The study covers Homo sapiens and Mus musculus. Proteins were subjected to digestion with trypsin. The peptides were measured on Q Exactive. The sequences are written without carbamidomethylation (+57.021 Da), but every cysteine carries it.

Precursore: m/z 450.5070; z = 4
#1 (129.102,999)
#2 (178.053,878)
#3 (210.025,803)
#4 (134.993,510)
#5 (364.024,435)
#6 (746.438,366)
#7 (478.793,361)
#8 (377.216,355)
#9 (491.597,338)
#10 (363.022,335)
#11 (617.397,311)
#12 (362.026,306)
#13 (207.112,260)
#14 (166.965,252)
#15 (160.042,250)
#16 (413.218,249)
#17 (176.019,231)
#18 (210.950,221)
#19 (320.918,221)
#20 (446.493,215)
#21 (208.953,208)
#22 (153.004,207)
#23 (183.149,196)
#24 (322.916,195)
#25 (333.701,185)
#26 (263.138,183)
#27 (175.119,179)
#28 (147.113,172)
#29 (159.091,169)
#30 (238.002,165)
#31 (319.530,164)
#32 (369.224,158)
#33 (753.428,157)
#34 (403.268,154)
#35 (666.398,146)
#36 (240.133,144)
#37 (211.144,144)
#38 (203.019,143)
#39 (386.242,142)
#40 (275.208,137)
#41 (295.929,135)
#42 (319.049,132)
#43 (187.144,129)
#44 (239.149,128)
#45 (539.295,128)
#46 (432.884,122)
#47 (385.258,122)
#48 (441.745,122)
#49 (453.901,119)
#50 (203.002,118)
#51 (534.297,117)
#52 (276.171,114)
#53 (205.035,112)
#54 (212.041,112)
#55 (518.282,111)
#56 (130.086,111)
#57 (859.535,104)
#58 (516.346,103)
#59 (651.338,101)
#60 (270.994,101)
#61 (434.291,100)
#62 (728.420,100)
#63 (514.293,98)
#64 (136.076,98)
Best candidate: QWKIEGTPLETIQKK 99%
Modifications: none
Molecular formula: C82H135N21O24
Theoretical neutral mass: 1797.9989 Da
Bond coverage: 8 of 14
Protein: NADH dehydrogenase [ubiquinone] 1 beta subcomplex subunit 3 (NDUFB3, O43676)
Location: 21-35
Residues whose order the peaks leave open: Q1-T7
Labelled peaks: 129.102 -> y(1)-H2O, 130.086 -> y(1)-NH3, 147.113 -> y(1), 159.091 -> immonium W, 275.208 -> y(2), 319.530 -> y(8)+++, 385.258 -> y(3)-H2O, 386.242 -> y(3)-NH3, 403.268 -> y(3), 413.218 -> b(7)-H2O++, 478.793 -> y(8)++, 516.346 -> y(4), 518.282 -> b(9)-H2O++, 539.295 -> b(4)-NH3, 617.397 -> y(5), 728.420 -> y(6)-H2O, 746.438 -> y(6), 859.535 -> y(7)